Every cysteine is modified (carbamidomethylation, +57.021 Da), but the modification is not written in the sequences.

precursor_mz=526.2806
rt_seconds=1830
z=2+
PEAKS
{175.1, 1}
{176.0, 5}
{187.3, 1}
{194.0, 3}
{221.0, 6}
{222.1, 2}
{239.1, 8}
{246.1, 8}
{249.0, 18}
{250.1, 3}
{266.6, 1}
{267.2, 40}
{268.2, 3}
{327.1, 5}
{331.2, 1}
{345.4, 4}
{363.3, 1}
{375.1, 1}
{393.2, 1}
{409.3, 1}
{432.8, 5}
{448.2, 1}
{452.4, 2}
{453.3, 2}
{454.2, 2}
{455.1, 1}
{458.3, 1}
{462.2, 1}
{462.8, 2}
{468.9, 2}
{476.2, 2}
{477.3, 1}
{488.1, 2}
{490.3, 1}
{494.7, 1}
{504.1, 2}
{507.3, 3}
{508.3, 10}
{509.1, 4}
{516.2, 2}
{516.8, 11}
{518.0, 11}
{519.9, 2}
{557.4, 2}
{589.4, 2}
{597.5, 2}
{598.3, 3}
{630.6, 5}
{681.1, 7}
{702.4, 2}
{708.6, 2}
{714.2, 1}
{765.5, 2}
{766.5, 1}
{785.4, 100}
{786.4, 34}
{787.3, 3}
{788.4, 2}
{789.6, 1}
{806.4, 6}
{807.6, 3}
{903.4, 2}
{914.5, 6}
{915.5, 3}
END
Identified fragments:
y2: 246.1
y5: 589.4
y7: 785.4
y8: 914.5
b2: 267.2
b7: 806.4
b2-H2O: 249.0
a2: 239.1
p-H2O++: 516.8
y7 isotope: 786.4
y8 isotope: 915.5
Sequence: HEPVTLEAR
Certainty: firm, 99%
Other possibilities: nothing close
PTMs: none; Chemical formula: C45H74N14O15; Monoisotopic mass: 1050.5458 Da; Explained intensity: 63%; Bond coverage: 4 of 8; Protein's organism: Thermaerobacillus caldiproteolyticus; Cleavage: one end was not made by the enzyme; Residues the ladder does not order: P3-V4, T5-E7, A8-R9

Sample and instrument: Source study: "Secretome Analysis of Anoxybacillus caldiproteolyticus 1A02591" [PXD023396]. Sample species: Thermaerobacillus caldiproteolyticus. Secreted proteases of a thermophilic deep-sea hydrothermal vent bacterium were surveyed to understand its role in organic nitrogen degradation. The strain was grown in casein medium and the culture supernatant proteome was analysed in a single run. The sample: strain: 1A02591; material: culture supernatant (secretome); medium: casein medium (0.3% casein, 0.2% yeast extract, artificial seawater, pH 7.5); time: 12 h growth at 55°C; extract: TCA/acetone precipitated proteins, trypsin digest; genome: JAEILW000000000. Protease used: trypsin. The spectra come from LTQ Orbitrap Elite, and fragmentation was by CID. The fragment scans are low resolution (about ±0.5 m/z).